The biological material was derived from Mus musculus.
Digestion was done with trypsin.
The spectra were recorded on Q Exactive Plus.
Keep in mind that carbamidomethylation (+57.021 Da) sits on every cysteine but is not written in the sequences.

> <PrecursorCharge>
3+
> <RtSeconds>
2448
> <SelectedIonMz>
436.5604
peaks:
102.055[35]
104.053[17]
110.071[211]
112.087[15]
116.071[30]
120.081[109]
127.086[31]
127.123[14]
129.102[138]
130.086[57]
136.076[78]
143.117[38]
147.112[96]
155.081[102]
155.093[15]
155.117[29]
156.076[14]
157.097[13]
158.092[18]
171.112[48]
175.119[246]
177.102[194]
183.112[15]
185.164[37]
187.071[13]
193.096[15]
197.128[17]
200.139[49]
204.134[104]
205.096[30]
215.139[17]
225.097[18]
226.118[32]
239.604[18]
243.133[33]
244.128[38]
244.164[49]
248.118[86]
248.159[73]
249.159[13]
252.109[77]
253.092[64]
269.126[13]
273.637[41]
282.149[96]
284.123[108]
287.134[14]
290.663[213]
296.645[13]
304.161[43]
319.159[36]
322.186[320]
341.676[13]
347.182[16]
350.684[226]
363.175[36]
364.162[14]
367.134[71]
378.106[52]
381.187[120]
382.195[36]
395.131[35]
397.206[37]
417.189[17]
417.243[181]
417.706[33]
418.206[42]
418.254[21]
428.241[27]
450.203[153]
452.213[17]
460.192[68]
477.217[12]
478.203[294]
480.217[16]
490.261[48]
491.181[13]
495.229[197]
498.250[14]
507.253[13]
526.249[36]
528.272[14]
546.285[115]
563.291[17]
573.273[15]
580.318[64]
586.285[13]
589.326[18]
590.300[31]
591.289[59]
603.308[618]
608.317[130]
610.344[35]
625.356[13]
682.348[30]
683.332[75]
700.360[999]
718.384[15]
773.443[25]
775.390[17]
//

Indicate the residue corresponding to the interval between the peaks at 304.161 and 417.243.
Observed difference: 113.082. Matching residue: leucine or isoleucine (L/I). Residue mass: 113.084.

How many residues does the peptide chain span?
Length: 11 residues.

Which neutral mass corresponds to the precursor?
In daltons, 1306.659, from (m/z − 1.00728) × 3.

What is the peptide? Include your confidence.
KDHNIPGELER
Confidence in the match: almost certain, 99%

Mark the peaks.
102.06 E immonium
110.07 H immonium
112.09 R-NH3 immonium
127.09 PG-CO internal
155.08 PG internal
158.09 y1-NH3
175.12 y1
187.07 GE internal
215.14 EL-CO internal
225.10 DH-CO internal
226.12 b2-H2O
239.60 b4-NH3++
243.13 EL internal
244.13 b2
248.12 b4++
252.11 HN internal
253.09 DH internal
284.12 PGE internal
287.13 y2-NH3
304.16 y2
341.68 y6-H2O++
350.68 y6++
363.18 b3-H2O
364.16 b3-NH3
367.13 DHN internal
381.19 b3
397.21 IPGE internal
417.24 y3
477.22 b4-H2O
478.20 b4-NH3
480.22 DHNI internal
495.23 b4
526.25 PGELE internal
528.27 y4-H2O
546.29 y4
580.32 a5
586.29 y5-NH3
591.29 b5-NH3
603.31 y5
608.32 b5
682.35 y6-H2O
683.33 y6-NH3
700.36 y6